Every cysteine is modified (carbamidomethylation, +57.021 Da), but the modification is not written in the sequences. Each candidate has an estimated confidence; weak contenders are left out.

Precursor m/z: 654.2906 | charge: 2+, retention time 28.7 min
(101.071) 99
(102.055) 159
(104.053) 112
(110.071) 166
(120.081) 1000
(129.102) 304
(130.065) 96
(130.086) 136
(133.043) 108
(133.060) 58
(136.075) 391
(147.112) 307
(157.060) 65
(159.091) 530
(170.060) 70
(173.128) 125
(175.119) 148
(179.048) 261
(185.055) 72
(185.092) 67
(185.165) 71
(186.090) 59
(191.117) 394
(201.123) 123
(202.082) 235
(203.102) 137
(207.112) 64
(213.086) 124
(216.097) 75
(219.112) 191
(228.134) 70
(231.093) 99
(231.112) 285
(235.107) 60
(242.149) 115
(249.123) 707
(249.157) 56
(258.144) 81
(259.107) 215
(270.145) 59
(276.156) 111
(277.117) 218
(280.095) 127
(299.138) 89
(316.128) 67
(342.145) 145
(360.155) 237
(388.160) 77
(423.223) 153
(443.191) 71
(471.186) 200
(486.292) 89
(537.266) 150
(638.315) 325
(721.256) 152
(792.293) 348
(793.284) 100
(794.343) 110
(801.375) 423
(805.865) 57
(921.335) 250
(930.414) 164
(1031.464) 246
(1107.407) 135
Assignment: EFTEYTNFEK, 99%
PTMs: none | Formula: C60H82N12O21 | Theoretical neutral mass: 1306.5717 Da | Error: -3.9 ppm | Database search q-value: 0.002 | Observed mass: 1306.567 Da
Ions assigned: 120.08 immonium F, 249.12 a(2), 801.38 y(6), 136.08 immonium Y, 638.32 y(5), 147.11 y(1), 129.10 y(1)-H2O, 1031.46 y(8), 360.16 b(3)-H2O, 277.12 b(2), 259.11 b(2)-H2O, 930.41 y(7), 102.06 a(1), 423.22 y(3), 537.27 y(4), 130.09 y(1)-NH3, 276.16 y(2), 258.14 y(2)-H2O, 216.10 int(TN)

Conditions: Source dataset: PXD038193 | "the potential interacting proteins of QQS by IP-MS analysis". The biological material was derived from Arabidopsis thaliana. Conditions of this sample: material: anthers; time: flower stage 12-15; genotype: QQS overexpression (35S:QQS-Flag); extract: anti-FLAG immunoprecipitation. Cleavage enzyme: trypsin. Run on LTQ, fragmented with HCD.